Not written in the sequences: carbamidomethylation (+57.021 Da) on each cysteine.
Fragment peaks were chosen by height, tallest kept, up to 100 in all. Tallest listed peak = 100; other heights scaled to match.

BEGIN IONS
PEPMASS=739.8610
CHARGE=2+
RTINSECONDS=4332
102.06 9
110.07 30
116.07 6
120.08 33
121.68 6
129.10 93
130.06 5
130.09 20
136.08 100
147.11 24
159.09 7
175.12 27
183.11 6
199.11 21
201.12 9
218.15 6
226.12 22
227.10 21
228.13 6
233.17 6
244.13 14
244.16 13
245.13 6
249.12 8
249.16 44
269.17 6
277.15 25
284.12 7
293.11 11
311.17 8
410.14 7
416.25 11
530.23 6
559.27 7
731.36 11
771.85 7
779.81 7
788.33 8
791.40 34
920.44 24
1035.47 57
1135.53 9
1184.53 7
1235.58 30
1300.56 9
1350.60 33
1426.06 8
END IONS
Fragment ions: 175.12: y1 +R, 791.40: y6, 920.44: y7 +E, 1035.47: y8 +D, 1235.58: y10 +TV, 1350.60: y11 +D, 244.13: b2 +KD, 559.27: b5 +TVD, 226.12: b2-H2O, 227.10: b2-NH3, 102.06: Imm-E
Putative peptide: KDTVDETIECLR
Conf.: high, 99%
Not ruled out: none in contention
Theoretical neutral mass: 1477.7083 Da
Intensity explained: 32%
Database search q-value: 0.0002
Protein match: Carboxylic ester hydrolase (MEDL_36423, A0A8S3SWT0)
Location: 263-274
Neutral mass: 1477.707 Da

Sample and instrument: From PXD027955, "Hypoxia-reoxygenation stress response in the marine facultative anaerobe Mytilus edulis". The biological source of the sample is Mytilus edulis. Digestion: trypsin. Data acquired on Q Exactive.